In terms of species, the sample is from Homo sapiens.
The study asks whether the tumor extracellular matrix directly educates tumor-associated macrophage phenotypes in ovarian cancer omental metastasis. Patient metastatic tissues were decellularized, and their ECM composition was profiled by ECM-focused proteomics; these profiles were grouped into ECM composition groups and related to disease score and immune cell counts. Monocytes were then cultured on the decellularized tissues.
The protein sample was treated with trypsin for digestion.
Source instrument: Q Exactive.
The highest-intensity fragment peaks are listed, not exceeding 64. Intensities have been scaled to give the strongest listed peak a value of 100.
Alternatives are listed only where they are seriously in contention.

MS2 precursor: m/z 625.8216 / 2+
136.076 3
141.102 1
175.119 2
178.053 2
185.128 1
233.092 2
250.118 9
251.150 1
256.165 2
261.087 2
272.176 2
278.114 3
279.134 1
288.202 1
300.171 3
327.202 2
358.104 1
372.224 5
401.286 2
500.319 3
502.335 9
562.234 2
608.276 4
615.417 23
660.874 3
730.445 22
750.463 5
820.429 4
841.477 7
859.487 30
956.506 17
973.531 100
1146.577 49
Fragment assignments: {"175.119": "y1+ +R", "288.202": "y2+ +I", "401.286": "y3+ +L", "502.335": "y4+ +T", "615.417": "y5+ +L", "730.445": "y6+ +N[Deamidated]", "859.487": "y7+ +E", "973.531": "y8+ +N", "278.114": "b2+ +NY", "841.477": "y7-H2O+", "956.506": "y8-NH3+", "261.087": "b2-NH3+", "250.118": "a2+", "136.076": "imm(Y)"}
Peptide call: NYNEN[Deamidated]LTLIR
Match probability: 0.99
PTMs: deamidation on N5; Mass error: -1.3 ppm; Share of listed intensity explained: 71%; Cleavages seen: 8 of 9; Protein's organism: Homo sapiens; Precursor neutral mass: 1249.629 Da; Residues whose order the peaks leave open: N1-Y2